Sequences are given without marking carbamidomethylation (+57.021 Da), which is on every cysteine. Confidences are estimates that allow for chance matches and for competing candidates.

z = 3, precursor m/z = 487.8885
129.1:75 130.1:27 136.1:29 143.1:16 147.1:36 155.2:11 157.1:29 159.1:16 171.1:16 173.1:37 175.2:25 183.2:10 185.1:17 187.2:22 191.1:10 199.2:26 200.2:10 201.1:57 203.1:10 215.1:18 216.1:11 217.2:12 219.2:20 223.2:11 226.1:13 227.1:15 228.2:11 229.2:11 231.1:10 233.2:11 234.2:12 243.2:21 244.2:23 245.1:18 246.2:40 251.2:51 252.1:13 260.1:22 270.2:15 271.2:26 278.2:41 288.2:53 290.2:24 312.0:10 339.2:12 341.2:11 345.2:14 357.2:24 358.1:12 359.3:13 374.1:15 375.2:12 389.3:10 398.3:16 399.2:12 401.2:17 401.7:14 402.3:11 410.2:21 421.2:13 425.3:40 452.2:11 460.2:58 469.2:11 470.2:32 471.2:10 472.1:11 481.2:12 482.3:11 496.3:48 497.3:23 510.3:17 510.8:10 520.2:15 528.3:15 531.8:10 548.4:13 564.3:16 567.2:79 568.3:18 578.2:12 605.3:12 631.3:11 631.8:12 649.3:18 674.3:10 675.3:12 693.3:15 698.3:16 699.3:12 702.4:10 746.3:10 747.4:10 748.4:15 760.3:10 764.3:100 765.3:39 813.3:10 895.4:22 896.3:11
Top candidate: AERYEDMAAFMK (prob. 99%)
Modified residues: none
Elemental formula: C63H96N16O20S2
Error: +0.6 ppm
Matched intensity: 37%
Backbone bonds with an ion: 10 of 11
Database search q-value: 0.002
From protein: 14-3-3 protein sigma (SFN, P31947)
Residues: 16-27
Observed mass: 1460.644 Da
Order not shown by the fragments: A1-E2
Fragment assignments:
| m/z | ion |
|---|---|
| 129.1 | y1-H2O |
| 136.1 | immonium Y |
| 147.1 | y1 |
| 173.1 | a2 |
| 201.1 | b2 |
| 260.1 | y2-H2O |
| 278.2 | y2 |
| 339.2 | b3-H2O |
| 357.2 | b3 |
| 425.3 | y3 |
| 496.3 | y4 |
| 520.2 | b4 |
| 567.2 | y5 |
| 568.3 | y5 iso1 |
| 631.3 | y10 2+ or b5-H2O |
| 649.3 | b5 |
| 698.3 | y6 |
| 764.3 | b6 |
| 765.3 | b6 iso1 |
| 813.3 | y7 |
| 895.4 | b7 |
| 896.3 | b7 iso1 |

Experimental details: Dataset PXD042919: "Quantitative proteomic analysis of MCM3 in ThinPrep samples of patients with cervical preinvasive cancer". Organism: Homo sapiens. Conditions of this sample: material: cervical cytology cells (ThinPrep liquid-based sample); method: Orbitrap Fusion Lumos, DDA. Protease: trypsin. Fragments were measured at unit resolution, so match them within 0.5 m/z.